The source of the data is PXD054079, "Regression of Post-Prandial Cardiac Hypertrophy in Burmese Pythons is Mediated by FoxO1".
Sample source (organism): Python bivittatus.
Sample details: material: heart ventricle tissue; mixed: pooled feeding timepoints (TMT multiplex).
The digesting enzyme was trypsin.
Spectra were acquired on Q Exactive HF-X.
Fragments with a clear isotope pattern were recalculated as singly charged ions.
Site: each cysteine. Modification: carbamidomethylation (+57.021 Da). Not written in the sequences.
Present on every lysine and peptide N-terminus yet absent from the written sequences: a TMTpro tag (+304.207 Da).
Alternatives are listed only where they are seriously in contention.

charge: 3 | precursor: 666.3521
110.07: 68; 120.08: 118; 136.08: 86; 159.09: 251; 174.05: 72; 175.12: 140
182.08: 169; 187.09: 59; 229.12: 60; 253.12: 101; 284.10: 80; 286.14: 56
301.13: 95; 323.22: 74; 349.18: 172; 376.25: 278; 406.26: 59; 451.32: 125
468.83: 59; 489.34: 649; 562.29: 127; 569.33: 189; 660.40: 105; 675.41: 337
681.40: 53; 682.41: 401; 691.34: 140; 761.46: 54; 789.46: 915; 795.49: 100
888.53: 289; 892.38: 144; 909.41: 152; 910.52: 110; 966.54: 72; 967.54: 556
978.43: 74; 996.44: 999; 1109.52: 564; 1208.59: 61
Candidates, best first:
* AIWNVISW[+31.9898]ENVSSR (highly likely)
PTMs: dioxidation on W8
Calculated mass: 1996.0339 Da
Intensity explained: 66%
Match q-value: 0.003
From protein: Superoxide dismutase (SOD2, A0A9F2R8W7)
Location: 207-220
Taxon: Python bivittatus
Order not shown by the fragments: N10-V11
Fragment annotation: 159.09 is W immonium; 175.12 is y1; 301.13 is int WN; 349.18 is y3; 376.25 is b1; 489.34 is b2; 562.29 is y5; 675.41 is b3; 691.34 is y6; 761.46 is a4; 789.46 is b4; 888.53 is b5; 892.38 is y7-NH3; 909.41 is y7; 978.43 is y8-H2O; 996.44 is y8; 1109.52 is y9; 1208.59 is y10